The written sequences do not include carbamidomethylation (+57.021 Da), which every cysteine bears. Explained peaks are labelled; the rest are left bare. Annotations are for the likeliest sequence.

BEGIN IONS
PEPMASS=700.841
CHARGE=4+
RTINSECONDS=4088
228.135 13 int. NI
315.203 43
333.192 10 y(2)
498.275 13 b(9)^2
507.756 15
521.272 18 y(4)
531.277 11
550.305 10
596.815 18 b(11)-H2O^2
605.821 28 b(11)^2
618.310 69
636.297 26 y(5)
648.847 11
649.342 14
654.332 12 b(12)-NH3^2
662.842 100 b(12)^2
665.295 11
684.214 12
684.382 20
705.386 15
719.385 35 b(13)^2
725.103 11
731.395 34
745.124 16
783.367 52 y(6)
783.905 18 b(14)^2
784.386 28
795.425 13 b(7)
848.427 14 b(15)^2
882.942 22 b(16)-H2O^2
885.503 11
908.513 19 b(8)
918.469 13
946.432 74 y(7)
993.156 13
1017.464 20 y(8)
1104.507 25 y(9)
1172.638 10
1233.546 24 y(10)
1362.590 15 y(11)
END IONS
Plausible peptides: {"RGPLFSHLSSQNIEESAYFDSTWK selected as M+1": "fairly high"}
Modifications: none | Calculated monoisotopic mass: 2798.3300 Da | Backbone bonds with an ion: 14 of 23 | From protein: Zinc transporter ZIP6 (SLC39A6, Q13433) | Location: 400-423 | Observed mass: 2799.335 Da (M+1 peak) | Residues whose order the peaks leave open: R1-H7, S10-Q11, S21-T22, W23-K24

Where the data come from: Material from Homo sapiens was analysed. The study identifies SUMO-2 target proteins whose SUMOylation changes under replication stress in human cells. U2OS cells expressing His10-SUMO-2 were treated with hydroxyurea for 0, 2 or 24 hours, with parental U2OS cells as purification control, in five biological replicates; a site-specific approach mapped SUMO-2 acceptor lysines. Recorded for this sample: strain: U2OS; treatment: hydroxyurea; time: 24 h; extract: His10-SUMO-2 conjugate purification (denaturing). Digestion was done with trypsin. Fragmented by HCD.